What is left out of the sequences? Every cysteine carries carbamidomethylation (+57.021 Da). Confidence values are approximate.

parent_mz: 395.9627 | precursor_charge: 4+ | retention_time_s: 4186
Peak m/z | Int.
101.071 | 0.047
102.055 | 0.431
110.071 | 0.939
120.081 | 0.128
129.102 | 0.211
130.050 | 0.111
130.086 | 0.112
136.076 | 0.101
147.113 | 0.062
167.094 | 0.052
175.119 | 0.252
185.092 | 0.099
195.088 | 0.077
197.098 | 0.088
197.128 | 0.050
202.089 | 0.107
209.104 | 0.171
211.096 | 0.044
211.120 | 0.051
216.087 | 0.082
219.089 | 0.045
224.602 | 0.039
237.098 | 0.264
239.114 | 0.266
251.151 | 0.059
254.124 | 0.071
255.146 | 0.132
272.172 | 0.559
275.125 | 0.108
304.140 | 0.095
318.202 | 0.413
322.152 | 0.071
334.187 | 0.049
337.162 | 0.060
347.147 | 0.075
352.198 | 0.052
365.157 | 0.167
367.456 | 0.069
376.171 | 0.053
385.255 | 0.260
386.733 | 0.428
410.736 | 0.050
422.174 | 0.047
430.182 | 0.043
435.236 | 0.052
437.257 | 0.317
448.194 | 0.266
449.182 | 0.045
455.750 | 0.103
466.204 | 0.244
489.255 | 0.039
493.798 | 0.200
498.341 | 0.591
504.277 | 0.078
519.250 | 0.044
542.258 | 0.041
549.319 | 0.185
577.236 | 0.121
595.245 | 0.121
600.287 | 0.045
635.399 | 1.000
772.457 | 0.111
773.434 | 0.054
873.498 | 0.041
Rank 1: unidentified

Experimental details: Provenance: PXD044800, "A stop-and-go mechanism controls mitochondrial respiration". The analysed material came from Saccharomyces cerevisiae. The protease here was trypsin. Mass spectrometer used: Orbitrap Exploris 480.